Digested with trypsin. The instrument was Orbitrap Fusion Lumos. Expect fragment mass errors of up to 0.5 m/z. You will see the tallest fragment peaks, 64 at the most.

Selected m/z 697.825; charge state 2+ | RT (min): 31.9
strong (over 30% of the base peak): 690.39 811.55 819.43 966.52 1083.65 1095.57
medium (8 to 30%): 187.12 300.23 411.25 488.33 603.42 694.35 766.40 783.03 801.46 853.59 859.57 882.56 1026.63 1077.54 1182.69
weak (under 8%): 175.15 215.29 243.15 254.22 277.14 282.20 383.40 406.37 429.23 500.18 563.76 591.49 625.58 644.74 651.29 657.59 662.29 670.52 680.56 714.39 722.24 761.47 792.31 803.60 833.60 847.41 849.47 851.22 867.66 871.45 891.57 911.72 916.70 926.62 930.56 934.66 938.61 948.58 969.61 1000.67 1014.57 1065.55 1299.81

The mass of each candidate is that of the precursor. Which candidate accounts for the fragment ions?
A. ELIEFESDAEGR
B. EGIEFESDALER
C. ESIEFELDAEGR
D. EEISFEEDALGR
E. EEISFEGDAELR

EGIEFESDALER, listed as B. Ion matches (b and y): 3 for A, 11 for B, 2 for C, 1 for D and 4 for E.

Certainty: 0.99
Marked peaks: 175.15 [y1], 488.33 [y4], 603.42 [y5], 690.39 [y6], 819.43 [y7], 966.52 [y8], 1095.57 [y9], 187.12 [b2], 300.23 [b3], 429.23 [b4], 792.31 [b7], 801.46 [y7-H2O], 948.58 [y8-H2O], 1077.54 [y9-H2O], 282.20 [b3-H2O], 411.25 [b4-H2O]